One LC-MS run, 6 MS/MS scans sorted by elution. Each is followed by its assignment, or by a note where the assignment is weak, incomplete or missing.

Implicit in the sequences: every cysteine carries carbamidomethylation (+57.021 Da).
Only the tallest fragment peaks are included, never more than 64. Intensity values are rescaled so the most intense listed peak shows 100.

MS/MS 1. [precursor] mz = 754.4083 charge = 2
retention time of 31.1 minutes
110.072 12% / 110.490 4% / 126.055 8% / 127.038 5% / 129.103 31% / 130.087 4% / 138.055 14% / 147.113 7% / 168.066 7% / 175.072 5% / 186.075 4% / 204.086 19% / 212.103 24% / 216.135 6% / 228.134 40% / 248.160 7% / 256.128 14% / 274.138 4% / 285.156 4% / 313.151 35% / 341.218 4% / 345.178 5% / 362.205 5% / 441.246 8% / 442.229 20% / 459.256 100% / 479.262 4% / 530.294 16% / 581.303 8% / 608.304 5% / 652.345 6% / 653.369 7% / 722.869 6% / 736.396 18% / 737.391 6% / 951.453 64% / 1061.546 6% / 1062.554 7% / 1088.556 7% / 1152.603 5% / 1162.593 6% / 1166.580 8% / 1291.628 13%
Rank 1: unassigned

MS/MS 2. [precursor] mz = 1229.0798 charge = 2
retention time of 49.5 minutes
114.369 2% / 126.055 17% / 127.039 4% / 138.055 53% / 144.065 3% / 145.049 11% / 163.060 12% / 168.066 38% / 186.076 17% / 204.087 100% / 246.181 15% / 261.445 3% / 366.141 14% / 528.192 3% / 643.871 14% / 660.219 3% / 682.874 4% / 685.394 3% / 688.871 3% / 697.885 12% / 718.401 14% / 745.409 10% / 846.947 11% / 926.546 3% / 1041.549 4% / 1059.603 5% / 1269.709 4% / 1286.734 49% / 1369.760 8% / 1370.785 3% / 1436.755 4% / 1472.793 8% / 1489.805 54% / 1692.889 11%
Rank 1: unassigned

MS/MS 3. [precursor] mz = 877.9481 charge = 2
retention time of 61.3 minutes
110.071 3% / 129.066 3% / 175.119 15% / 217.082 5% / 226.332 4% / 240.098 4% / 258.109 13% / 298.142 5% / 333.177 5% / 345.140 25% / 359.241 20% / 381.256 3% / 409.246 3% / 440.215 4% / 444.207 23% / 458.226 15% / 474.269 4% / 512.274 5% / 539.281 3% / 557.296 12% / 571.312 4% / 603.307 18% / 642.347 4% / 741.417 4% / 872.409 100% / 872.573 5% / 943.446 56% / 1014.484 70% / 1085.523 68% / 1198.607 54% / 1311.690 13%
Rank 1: NTEVIGYMDLLKACK
Confidence: about even
Competing matches: none
Labelled peaks: 345.14: b3 | 444.21: b4 | 539.28: b5-H2O | 557.30: b5 | 1198.61: y10 | 1311.69: y11

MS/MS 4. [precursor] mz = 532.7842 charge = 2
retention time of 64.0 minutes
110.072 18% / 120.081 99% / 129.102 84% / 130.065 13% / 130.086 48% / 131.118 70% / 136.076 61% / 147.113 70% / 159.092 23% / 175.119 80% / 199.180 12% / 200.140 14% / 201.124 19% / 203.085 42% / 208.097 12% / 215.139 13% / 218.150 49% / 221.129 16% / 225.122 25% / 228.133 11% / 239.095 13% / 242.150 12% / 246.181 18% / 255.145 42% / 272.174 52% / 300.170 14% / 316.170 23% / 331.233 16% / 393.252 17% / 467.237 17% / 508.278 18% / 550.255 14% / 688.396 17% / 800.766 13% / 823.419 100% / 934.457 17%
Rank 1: LQSLDDFVK
Confidence: highly likely
Competing matches: none
Labelled peaks: 120.08: immonium F | 129.10: y1-H2O | 130.09: y1-NH3 | 147.11: y1 | 225.12: b2-NH3 | 242.15: b2 | 246.18: y2 | 393.25: y3 | 467.24: y8-H2O++ | 508.28: y4 | 823.42: y7 | 934.46: y8-NH3

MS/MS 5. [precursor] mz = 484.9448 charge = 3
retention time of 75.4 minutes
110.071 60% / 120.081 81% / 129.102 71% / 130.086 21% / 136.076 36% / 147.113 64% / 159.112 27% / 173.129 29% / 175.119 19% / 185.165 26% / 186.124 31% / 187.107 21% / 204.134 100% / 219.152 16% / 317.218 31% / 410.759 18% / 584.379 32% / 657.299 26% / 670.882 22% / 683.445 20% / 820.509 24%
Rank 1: ISVDAFHVGPIIGK
Confidence: highly likely
Competing matches: none
Labelled peaks: 110.07: immonium H | 120.08: immonium F | 129.10: y1-H2O | 130.09: y1-NH3 | 147.11: y1 | 159.11: y3++ | 173.13: a2 | 186.12: y2-H2O | 187.11: y2-NH3 | 204.13: y2 | 317.22: y3 | 410.76: y8++ | 584.38: y6 | 683.45: y7 | 820.51: y8

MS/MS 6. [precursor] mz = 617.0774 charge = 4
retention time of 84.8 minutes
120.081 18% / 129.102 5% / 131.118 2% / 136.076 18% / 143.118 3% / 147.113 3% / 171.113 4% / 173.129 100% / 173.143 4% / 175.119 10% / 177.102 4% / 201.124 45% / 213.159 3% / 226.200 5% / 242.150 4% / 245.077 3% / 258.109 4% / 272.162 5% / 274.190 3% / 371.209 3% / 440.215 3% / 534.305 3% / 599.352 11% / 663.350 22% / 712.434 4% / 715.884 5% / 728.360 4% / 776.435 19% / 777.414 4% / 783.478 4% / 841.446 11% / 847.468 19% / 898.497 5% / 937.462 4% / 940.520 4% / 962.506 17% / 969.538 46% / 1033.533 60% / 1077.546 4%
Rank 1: none found

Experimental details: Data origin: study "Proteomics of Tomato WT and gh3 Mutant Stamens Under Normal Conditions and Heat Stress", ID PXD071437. Biological source: Solanum lycopersicum. Stamens ground, lysed in SDT buffer, FASP tryptic digestion, nano-UPLC coupled to Q Exactive Plus orbitrap mass spectrometer. The proteins were cleaved with trypsin.